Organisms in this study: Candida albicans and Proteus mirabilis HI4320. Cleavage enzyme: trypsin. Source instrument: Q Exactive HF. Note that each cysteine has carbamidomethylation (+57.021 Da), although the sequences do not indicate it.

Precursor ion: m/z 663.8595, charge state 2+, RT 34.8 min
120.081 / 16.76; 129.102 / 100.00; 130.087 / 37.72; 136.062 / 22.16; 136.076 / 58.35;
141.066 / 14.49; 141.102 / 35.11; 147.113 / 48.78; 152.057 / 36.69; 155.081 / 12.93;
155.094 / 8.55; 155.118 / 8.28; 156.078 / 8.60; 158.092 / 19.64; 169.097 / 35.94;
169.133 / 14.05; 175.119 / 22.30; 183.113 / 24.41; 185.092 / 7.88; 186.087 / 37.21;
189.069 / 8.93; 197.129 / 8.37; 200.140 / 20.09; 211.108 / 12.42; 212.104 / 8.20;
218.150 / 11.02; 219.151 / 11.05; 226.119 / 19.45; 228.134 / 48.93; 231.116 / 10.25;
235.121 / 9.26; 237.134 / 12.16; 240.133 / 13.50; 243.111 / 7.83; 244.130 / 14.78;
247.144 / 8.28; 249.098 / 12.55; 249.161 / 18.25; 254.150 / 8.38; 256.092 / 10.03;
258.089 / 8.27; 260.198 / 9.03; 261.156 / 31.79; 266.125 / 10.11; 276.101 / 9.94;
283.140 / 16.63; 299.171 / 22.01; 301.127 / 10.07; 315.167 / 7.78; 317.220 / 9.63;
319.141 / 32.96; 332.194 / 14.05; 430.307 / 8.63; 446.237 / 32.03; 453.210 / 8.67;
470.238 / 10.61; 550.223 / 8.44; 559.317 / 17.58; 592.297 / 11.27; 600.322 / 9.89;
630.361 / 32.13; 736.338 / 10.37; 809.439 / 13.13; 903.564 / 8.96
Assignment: INAGNNLAINANK
Match probability: 99%
Lower-ranked matches: none in contention
Chemical formula: C55H95N19O19 | Calculated mass: 1325.7052 Da | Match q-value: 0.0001 | Precursor neutral mass: 1325.704 Da
Labelled peaks: 129.102 (y1-H2O), 130.087 (y1-NH3), 147.113 (y1), 200.140 (a2), 211.108 (b2-NH3), 228.134 (b2), 243.111 (int(NAG)), 244.130 (y2-NH3), 261.156 (y2), 299.171 (b3), 315.167 (y3-NH3), 332.194 (y3), 446.237 (y4), 453.210 (b5-NH3), 470.238 (b5), 559.317 (y5), 630.361 (y6)